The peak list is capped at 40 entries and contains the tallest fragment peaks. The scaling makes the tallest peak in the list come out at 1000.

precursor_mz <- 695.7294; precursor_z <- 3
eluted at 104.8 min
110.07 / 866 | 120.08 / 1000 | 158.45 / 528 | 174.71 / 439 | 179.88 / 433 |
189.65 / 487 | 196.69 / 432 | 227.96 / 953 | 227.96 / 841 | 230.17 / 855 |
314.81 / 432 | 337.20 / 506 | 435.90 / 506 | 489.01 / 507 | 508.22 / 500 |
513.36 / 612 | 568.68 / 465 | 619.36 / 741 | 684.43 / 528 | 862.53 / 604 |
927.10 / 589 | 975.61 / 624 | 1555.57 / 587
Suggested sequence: [+229.1629]-ALVYSVLWSFAGDAK[+229.1629] - 0.90
Molecular formula: C94[13C]8H155N19[15N]2O25; Error: -2.3 ppm; Share of listed intensity explained: 32%; Protein: Dynein heavy chain, cytoplasmic (Dhc64C, P37276); Location: 2478-2492; Species: Drosophila melanogaster
Peaks accounted for:
- 120.08: imm F
- 230.17: tag ion
- 513.36: b3
- 619.36: y4
- 862.53: b6
- 975.61: b7

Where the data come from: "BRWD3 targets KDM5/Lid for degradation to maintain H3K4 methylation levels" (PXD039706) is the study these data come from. Sample from Drosophila melanogaster. The sample: material: embryos; time: 18-24 h after egg laying; extract: anti-HA immunoprecipitation; mixed conditions: BRWD3-HA IP and Oregon-R control IP, 3 replicates each. The enzyme used for digestion was trypsin. For these measurements the instrument was Orbitrap Fusion and fragmentation was done by HCD.